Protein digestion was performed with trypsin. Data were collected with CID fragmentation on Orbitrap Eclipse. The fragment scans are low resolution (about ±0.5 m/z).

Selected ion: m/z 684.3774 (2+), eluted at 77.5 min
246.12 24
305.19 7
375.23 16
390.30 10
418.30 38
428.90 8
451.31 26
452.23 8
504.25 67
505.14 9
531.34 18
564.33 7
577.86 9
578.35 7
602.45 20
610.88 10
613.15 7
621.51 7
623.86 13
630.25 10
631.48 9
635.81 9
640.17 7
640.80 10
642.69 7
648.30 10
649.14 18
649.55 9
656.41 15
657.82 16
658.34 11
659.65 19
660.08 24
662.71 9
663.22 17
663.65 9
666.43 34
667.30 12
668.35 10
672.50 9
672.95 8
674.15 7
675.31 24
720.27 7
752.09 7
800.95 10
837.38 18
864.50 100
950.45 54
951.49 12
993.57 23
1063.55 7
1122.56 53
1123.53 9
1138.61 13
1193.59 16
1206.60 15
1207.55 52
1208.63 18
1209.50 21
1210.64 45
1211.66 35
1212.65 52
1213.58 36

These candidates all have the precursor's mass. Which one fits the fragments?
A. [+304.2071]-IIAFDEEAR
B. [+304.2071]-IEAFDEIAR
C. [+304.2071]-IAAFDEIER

Answer: A, [+304.2071]-IIAFDEEAR. Matched b and y ions stand at 12 for A, 6 for B and 4 for C.

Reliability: confident, 99%
Matched peaks:
m/z 246.12: y2
m/z 375.23: y3
m/z 390.30: a1
m/z 418.30: b1
m/z 504.25: y4
m/z 505.14: y4+i
m/z 531.34: b2
m/z 602.45: b3
m/z 675.31: parent-H2O^2
m/z 837.38: y7
m/z 864.50: b5
m/z 950.45: y8
m/z 951.49: y8+i
m/z 993.57: b6
m/z 1122.56: b7
m/z 1123.53: b7+i
m/z 1193.59: b8